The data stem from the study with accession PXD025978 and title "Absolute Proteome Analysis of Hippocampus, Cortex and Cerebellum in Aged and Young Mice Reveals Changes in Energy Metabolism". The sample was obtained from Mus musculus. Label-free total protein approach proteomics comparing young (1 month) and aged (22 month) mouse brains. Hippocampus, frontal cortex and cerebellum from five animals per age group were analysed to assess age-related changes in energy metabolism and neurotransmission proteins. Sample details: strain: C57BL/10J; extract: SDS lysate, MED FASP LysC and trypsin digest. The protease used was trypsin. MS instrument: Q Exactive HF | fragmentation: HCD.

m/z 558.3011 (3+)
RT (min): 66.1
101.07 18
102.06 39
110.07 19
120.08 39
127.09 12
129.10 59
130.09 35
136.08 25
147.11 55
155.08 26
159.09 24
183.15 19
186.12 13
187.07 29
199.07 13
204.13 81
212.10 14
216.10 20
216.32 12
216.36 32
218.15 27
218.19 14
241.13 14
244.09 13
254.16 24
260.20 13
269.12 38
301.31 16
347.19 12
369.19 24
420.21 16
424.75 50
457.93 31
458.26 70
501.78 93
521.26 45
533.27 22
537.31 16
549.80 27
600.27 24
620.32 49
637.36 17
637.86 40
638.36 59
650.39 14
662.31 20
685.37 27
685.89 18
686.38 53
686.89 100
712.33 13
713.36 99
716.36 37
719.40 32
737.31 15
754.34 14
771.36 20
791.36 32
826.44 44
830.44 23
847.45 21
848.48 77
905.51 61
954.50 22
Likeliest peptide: RPN[Deamidated]SGSLIQVVTTDGK
Confidence: 98%
Formula: C70H121N21O26
Precursor error: +1.4 ppm
Bonds covered: 11 of 15
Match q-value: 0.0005
Measured neutral mass: 1671.881 Da
Order taken from the database: R1-P2, S4-S6, T13-D14
Annotation:
- 101.07: Imm-Q
- 129.10: y1-H2O
- 130.09: y1-NH3
- 147.11: y1
- 186.12: y2-H2O
- 204.13: y2
- 254.16: b2
- 369.19: b3
- 420.21: y4
- 521.26: y5
- 537.31: y10^2
- 600.27: b6
- 620.32: y6
- 685.37: a7
- 713.36: b7
- 719.40: y7
- 826.44: b8
- 847.45: y8
- 954.50: b9